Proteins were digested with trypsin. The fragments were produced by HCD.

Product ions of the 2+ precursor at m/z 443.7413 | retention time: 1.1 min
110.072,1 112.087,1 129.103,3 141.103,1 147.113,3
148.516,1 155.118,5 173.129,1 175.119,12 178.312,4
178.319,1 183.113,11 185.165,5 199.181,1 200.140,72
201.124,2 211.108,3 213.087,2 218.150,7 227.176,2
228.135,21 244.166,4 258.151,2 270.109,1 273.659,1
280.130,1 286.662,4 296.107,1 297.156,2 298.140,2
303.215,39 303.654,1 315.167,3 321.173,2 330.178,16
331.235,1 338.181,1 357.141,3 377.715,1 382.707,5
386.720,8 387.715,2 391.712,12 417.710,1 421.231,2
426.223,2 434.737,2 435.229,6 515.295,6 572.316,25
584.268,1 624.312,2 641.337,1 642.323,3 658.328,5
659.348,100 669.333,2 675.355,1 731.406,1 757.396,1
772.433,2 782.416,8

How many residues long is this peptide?
A total of 8 residues.

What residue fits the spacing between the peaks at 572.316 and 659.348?
With a residue mass of 87.032, serine (S) matches the gap of 87.032.

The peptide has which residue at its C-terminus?
Arginine, written R.

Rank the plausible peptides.
1. NLSGPDKR, probability 99%

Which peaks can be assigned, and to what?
{"659.348": "y6", "200.140": "a2", "303.215": "y2", "572.316": "y5", "228.135": "b2", "330.178": "y6^2", "175.119": "y1", "183.113": "internal LS-H2O", "386.720": "y7^2", "515.295": "y4", "435.229": "precursor-NH3^2", "286.662": "y5^2", "211.108": "b2-NH3", "315.167": "b3", "642.323": "y6-NH3", "357.141": "internal SGPD", "258.151": "y4^2", "772.433": "y7", "321.173": "y6-H2O^2", "297.156": "b3-H2O", "434.737": "precursor-H2O^2", "213.087": "internal PD", "298.140": "b3-NH3", "201.124": "internal LS", "112.087": "Imm-R-NH3", "377.715": "y7-H2O^2", "173.129": "internal LS-CO", "641.337": "y6-H2O", "270.109": "internal GPD", "584.268": "b6"}